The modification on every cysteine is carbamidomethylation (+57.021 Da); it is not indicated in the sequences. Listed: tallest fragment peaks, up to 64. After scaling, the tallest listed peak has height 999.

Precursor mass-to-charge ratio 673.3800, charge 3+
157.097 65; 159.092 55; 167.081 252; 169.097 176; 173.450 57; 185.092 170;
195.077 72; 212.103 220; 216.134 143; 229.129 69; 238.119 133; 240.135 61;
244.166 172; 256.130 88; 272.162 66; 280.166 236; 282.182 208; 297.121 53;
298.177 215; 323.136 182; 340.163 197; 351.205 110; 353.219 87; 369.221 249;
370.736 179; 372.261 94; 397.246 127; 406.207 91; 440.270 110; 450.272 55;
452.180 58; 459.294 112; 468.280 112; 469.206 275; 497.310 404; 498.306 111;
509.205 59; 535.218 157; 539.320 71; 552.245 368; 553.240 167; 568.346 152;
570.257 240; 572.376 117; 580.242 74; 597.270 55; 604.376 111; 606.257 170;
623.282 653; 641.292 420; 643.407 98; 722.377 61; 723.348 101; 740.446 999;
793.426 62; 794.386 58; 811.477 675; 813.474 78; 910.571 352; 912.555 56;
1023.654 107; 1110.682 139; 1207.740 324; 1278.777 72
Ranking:
- [+26.0157]-QGQETAVAPSLVAPALSKPK 0.90
Modifications: an acetaldehyde adduct on the N-terminus | Monoisotopic mass: 2017.1208 Da | Mass error: -1.3 ppm | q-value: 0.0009 | Residues the ladder does not order: Q1-G2, V12-A13, P19-K20
Interpreted peaks:
157.097 65 internal PS-CO; 159.092 55 none; 167.081 252 internal PS-H2O; 169.097 176 internal AP; 173.450 57 none; 185.092 170 internal PS;
195.077 72 b2-NH3; 212.103 220 b2; 216.134 143 internal SK; 229.129 69 none; 238.119 133 internal APS-H2O; 240.135 61 internal APA;
244.166 172 y2; 256.130 88 internal APS; 272.162 66 internal TAV; 280.166 236 internal PSL-H2O; 282.182 208 internal PAL; 297.121 53 none;
298.177 215 internal PSL; 323.136 182 b3-NH3; 340.163 197 b3; 351.205 110 none; 353.219 87 internal APAL; 369.221 249 none;
370.736 179 y7^2; 372.261 94 y3; 397.246 127 y8-H2O^2; 406.207 91 none; 440.270 110 none; 450.272 55 none;
452.180 58 b4-NH3; 459.294 112 y4; 468.280 112 internal PSLVA; 469.206 275 b4; 497.310 404 internal PALSK; 498.306 111 none;
509.205 59 none; 535.218 157 none; 539.320 71 none; 552.245 368 b5-H2O; 553.240 167 none; 568.346 152 none;
570.257 240 b5; 572.376 117 y5; 580.242 74 none; 597.270 55 none; 604.376 111 y12^2; 606.257 170 none;
623.282 653 b6-H2O; 641.292 420 b6; 643.407 98 y6; 722.377 61 none; 723.348 101 none; 740.446 999 none;
793.426 62 none; 794.386 58 none; 811.477 675 none; 813.474 78 none; 910.571 352 y9; 912.555 56 none;
1023.654 107 y10; 1110.682 139 y11; 1207.740 324 y12; 1278.777 72 y13

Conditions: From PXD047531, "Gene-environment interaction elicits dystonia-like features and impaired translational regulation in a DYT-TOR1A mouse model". Source species: Mus musculus. Experimental condition: material: cerebral cortex; treatment: naive (no nerve injury); fraction: 5. Enzyme: trypsin. For these measurements the instrument was Orbitrap Fusion and fragmentation was done by HCD.